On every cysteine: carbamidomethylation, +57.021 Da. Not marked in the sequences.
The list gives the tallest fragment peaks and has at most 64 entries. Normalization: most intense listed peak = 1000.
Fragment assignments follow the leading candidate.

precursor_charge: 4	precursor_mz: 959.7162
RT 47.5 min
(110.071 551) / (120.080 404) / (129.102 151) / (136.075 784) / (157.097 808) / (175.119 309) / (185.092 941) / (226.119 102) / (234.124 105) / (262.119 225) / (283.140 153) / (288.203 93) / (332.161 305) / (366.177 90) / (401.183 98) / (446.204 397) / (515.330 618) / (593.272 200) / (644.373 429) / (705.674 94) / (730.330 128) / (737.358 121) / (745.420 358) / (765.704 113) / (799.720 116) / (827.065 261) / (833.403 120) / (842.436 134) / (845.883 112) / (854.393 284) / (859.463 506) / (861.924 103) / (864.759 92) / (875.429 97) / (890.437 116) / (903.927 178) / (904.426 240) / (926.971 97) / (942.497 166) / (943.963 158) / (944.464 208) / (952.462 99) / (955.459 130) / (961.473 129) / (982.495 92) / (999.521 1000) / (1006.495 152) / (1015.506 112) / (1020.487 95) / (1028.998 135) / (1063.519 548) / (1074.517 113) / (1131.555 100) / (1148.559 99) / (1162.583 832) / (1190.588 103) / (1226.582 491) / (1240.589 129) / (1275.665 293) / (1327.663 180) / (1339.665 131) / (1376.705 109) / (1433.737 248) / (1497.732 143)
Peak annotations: 175.12 [y1 +R], 288.20 [y2 +I], 515.33 [y5 +GGL], 644.37 [y6 +E], 745.42 [y7 +T], 859.46 [y8 +N], 1006.50 [y9 +M(+15.99)], 1063.52 [y10 +G], 1226.58 [y11 +Y], 1339.67 [y12 +L], 1497.73 [y14 +GT], 861.92 [y16²⁺ +PQ], 890.44 [y17²⁺ +G], 1015.51 [y19²⁺ +LH], 185.09 [b2 +(+26.02)-SA], 332.16 [b3 +F], 446.20 [b4 +N], 593.27 [b5 +F], 730.33 [b6 +H], 854.39 [b14²⁺], 903.93 [b15²⁺ +V], 1029.00 [b17²⁺ +LH], 842.44 [y8-NH3], 942.50 [y9-CH4SO], 999.52 [y10-CH4SO], 1162.58 [y11-CH4SO], 1275.67 [y12-CH4SO], 1433.74 [y14-CH4SO], 845.88 [b14-NH3²⁺], 1020.49 [b17-NH3²⁺], 1240.59 [b22-NH3²⁺], 157.10 [a2], 955.46 [parent-NH3⁴⁺], 226.12 [int(PQ)], 234.12 [int(FN-CO)], 262.12 [int(FN)], 283.14 [int(GPQ)], 110.07 [imm H], 120.08 [imm F], 136.08 [imm Y], 904.43 [b15²⁺+i]
Peptide call: (+26.02)-SAFNFHTYDIDRVDVLHGPQGTLYGM(+15.99)NTEGGLIR
Assignment confidence: 90%
Mods: an acetaldehyde adduct on the N-terminus and oxidation on M26; Theoretical neutral mass: 3834.8424 Da; Intensity explained: 82%; Bond coverage: 20 of 33; Observed mass: 3834.836 Da

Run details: The material is from Prevotella intermedia ATCC 25611 = DSM 20706. Experimental condition: strain: ATCC 25611; medium: brain-heart infusion and tryptic soy broth with hemin, vitamin K and cysteine; time: 24 h growth. The peptides result from digestion with trypsin. Mass spectrometer: Orbitrap Fusion Lumos.